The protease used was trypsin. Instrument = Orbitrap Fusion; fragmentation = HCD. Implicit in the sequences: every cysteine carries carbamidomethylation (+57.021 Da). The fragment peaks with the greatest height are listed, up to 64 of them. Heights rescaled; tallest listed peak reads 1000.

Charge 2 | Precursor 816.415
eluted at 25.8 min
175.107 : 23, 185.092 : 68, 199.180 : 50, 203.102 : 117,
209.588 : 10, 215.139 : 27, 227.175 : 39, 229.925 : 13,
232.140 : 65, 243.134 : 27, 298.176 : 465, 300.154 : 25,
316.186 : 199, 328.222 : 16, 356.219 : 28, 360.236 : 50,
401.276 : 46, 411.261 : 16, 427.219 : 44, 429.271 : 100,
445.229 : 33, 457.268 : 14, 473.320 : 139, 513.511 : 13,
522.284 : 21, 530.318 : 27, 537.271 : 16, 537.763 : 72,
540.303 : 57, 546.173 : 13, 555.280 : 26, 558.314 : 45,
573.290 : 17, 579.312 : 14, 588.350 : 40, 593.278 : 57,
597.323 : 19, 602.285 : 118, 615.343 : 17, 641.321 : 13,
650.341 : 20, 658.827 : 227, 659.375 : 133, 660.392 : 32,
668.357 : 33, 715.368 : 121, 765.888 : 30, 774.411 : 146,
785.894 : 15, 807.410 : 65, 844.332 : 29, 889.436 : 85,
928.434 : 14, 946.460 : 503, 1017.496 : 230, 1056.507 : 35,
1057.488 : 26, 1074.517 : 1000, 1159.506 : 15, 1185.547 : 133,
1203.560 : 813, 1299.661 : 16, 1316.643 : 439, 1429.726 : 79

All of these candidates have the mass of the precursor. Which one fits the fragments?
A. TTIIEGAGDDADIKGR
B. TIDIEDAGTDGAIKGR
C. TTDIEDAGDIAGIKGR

A; TTIIEGAGDDADIKGR. Count the b and y ions that match: 22 for A, 6 for B and 8 for C.

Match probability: 99%
Fragment matches: 1074.517 y11 | 1203.560 y12 | 946.460 y9 | 298.176 b3-H2O | 1316.643 y13 | 1017.496 y10 | 658.827 y13^2 | 316.186 b3 | 774.411 y7 | 473.320 y4 | 1185.547 y12-H2O | 715.368 y14^2 | 602.285 y12^2 | 203.102 b2 | 429.271 b4 | 889.436 y8 | 1429.726 y14 | 537.763 y11^2 | 185.092 b2-H2O | 807.410 precursor-H2O^2 | 232.140 y2 | 540.303 b5-H2O | 593.278 y12-H2O^2 | 199.180 internal-II-CO | 360.236 y3 | 401.276 a4 | 558.314 b5 | 588.350 y5 | 227.175 internal-II | 1056.507 y11-H2O | 668.357 b7-H2O | 765.888 y15^2 | 356.219 internal-IIE | 243.134 internal-IE | 215.139 internal-TI | 530.318 a5 | 1057.488 y11-NH3 | 300.154 internal-IEG | 175.107 a2 | 597.323 b6-H2O | 328.222 internal-TII | 411.261 b4-H2O | 1159.506 b12 | 457.268 internal-TIIE